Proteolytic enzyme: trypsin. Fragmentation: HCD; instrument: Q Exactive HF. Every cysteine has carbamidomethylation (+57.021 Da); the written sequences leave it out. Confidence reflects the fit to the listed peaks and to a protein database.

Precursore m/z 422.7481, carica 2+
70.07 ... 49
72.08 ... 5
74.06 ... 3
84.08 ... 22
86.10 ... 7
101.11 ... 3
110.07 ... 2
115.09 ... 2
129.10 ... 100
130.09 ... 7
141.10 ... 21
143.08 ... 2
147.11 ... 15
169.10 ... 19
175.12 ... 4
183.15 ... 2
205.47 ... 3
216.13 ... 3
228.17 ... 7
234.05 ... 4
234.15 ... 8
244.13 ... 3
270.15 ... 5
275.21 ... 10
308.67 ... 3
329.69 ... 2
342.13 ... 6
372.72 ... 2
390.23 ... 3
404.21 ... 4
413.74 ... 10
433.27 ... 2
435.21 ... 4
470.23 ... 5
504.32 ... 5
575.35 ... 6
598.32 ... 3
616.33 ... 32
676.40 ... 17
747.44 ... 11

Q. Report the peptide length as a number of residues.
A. A total of 9 residues.

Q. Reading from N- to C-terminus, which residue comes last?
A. Lysine, written K.

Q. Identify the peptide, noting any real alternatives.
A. PATAAGTKK (confidence 99%)

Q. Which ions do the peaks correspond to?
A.
ion	m/z
y1-H2O	129.10
Imm-P	70.07
Imm-K-NH3	84.08
a2	141.10
b2	169.10
y7	676.40
y1	147.11
y8	747.44
y2	275.21
prec-H2O++	413.74
y1-NH3	130.09
y6	575.35
y5	504.32
b3	270.15
Imm-T	74.06
internal ATA	244.13
Imm-K	101.11
y4	433.27
internal AA-CO	115.09
internal AA	143.08
y7-H2O++	329.69

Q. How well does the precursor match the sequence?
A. By calculation the m/z is 422.7480, which means an error of +0.3 ppm.